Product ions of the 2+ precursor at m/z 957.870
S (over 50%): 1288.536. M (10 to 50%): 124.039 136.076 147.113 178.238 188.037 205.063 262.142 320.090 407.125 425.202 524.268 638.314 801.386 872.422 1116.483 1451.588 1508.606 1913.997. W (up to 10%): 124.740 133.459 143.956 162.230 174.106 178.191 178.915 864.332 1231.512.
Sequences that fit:
1. GM(ox)DSGYGDDEAYNVYDK | 99%
Modified residues: oxidation on M2 | Elemental formula: C80H111N19O34S | Monoisotopic mass: 1913.7262 Da | Share of listed intensity explained: 70% | Bond coverage: 14 of 16 | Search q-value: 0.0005 | Neutral mass: 1913.725 Da
Fragment annotation: y11 at 1288.536, y3 at 425.202, y5 at 638.314, y6 at 801.386, y9 at 1116.483, imm(Y) at 136.076, y13 at 1508.606, y12 at 1451.588, b2 at 205.063, y2 at 262.142, y4 at 524.268, y7 at 872.422, y1 at 147.113, b3 at 320.090, b4 at 407.125, y10 at 1231.512

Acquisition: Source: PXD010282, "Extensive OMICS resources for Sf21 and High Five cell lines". Organisms in this study: Spodoptera frugiperda and Trichoplusia ni. The sample: strain: High Five; material: cells; extract: tryptic peptides, high pH reversed-phase prefractionated; method: MaxQuant Andromeda peak list, HCD FTMS. Digestion was done with trypsin. Charge deconvolution was applied to those fragments whose charge was readable.